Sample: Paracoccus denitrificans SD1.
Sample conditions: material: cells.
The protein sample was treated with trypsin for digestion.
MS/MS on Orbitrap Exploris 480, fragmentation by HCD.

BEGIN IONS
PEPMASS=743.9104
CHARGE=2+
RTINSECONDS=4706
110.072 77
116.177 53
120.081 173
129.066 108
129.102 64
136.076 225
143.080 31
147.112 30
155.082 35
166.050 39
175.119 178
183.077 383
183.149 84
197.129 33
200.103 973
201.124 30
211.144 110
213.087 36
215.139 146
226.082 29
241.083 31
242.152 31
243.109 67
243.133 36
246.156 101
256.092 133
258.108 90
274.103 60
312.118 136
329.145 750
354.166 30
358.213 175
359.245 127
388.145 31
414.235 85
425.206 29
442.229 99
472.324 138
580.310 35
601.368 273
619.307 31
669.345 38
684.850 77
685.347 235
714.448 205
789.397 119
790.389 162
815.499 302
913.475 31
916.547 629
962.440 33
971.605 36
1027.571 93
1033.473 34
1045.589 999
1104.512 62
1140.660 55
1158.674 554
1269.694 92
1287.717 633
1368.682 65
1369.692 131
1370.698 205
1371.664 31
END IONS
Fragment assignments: 175.12 y1; 183.08 b2-NH3; 197.13 internal TI-H2O; 200.10 b2; 215.14 internal TI; 243.13 internal EI; 246.16 y2; 258.11 internal QE; 312.12 b3-NH3; 329.15 b3; 414.24 a4; 425.21 b4-NH3; 442.23 b4; 472.32 y4; 601.37 y5; 714.45 y6; 815.50 y7; 916.55 y8; 1027.57 y9-H2O; 1045.59 y9; 1140.66 y10-H2O; 1158.67 y10; 1287.72 y11
Interpretation: AQEIETTIEILAR
Confidence in the match: high
Mods: none
Molecular formula: C64H111N17O23
Error: +1.6 ppm
From protein: ATPase AAA-2 domain protein (Pden_4012, A1B984)
Location: 275-287
Neutral mass: 1485.806 Da